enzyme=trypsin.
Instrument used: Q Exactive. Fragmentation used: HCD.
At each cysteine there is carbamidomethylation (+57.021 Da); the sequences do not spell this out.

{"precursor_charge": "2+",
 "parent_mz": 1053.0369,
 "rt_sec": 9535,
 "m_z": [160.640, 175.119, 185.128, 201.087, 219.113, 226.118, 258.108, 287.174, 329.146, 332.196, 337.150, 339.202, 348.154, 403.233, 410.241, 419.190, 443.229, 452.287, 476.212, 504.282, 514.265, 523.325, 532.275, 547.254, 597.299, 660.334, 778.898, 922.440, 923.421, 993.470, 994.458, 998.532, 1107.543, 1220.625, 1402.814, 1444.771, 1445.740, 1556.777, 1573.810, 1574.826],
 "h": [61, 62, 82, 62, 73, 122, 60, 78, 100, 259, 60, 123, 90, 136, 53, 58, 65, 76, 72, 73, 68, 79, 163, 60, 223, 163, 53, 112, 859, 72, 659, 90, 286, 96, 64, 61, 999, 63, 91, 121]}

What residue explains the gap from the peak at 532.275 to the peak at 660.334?
The residue mass of glutamine (Q) is 128.059, which matches the gap of 128.059.

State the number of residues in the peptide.
Number of residues: 20.

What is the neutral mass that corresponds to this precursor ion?
A neutral mass of 2104.059 Da follows from (m/z − 1.00728) × 2.

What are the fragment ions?
- 175.119: y1 +R
- 597.299: y5
- 923.421: y9
- 994.458: y10 +A
- 1107.543: y11 +I
- 1220.625: y12 +L
- 1445.740: y14 +PQ
- 1573.810: y15 +Q
- 185.128: b2 +AL
- 332.196: b3 +F
- 403.233: b4 +A
- 532.275: b5 +E
- 660.334: b6 +Q
- 998.532: b9 +PQL
- 1556.777: y15-17
- 514.265: b5-18
- 504.282: a5
- 201.087: int. AE
- 219.113: int. FA
- 226.118: int. QP
- 258.108: int. EQ
- 329.146: int. AEQ
- 339.202: int. PQL
- 348.154: int. FAE
- 452.287: int. PQLI
- 476.212: int. FAEQ
- 523.325: int. PQLIA
- 1574.826: y15 iso1

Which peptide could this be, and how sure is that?
ALFAEQPQLIAPGGN(+0.98)AYTSR - fairly high

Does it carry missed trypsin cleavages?
Missed sites: 0.

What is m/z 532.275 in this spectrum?
The signal at m/z 532.275 is annotated b5: the first 5 residues (ALFAE), charge 1+.

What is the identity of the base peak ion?
The m/z 1445.740 peak is y14, meaning the last 14 residues (PQLIAPGGNAYTSR), charge 1+.